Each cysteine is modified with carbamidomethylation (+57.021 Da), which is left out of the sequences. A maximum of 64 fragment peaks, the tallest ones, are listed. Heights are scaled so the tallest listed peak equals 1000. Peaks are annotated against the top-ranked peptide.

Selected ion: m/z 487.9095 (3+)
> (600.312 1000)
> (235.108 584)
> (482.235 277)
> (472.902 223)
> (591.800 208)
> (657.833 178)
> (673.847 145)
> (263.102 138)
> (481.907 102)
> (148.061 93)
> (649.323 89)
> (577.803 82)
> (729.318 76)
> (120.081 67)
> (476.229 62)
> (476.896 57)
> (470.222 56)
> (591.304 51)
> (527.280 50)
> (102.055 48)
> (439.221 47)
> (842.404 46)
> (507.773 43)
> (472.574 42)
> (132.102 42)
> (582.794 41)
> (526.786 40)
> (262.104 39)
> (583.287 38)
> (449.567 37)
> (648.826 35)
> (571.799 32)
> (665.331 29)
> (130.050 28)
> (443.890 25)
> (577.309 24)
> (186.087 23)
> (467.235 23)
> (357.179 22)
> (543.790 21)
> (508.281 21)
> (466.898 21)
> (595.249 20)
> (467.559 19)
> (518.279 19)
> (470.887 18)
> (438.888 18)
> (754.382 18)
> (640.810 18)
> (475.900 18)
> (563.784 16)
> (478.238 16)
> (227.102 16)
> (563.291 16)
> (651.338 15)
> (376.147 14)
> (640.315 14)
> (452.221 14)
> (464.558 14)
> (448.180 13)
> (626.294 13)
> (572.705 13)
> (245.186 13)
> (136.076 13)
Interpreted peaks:
  148.061 y1 +E
  262.104 y2 +N
  376.147 y3 +N
  626.294 y5 +HL
  754.382 y6 +K
  507.773 y8++ +FL
  571.799 y9++ +Q
  600.312 y10++ +G
  673.847 y11++ +F
  449.567 y11+++
  263.102 b2 +DF
  448.180 b4 +GQ
  595.249 b5 +F
  543.790 b9++
  657.833 b11++ +NN
  130.050 y1-H2O
  563.291 y9-NH3++
  591.304 y10-H2O++
  665.331 y11-NH3++
  478.238 b8-H2O++
  591.800 b10-H2O++
  648.826 b11-H2O++
  649.323 b11-NH3++
  235.108 a2
  481.907 prec-H2O+++
  482.235 prec-NH3+++
  186.087 int. GQ
  102.055 Imm-E
  120.081 Imm-F
First choice: DFGQFLKHLNNE (confidence 99%)
Elemental formula: C66H96N18O20
Calculated mass: 1460.7048 Da
Matched intensity: 73%
Measured neutral mass: 1460.707 Da
Order not fixed by the main ion series: H8-L9

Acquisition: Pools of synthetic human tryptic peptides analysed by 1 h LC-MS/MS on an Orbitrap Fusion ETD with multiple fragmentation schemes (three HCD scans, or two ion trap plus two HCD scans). Frag. method: HCD. Source: synthetic peptides.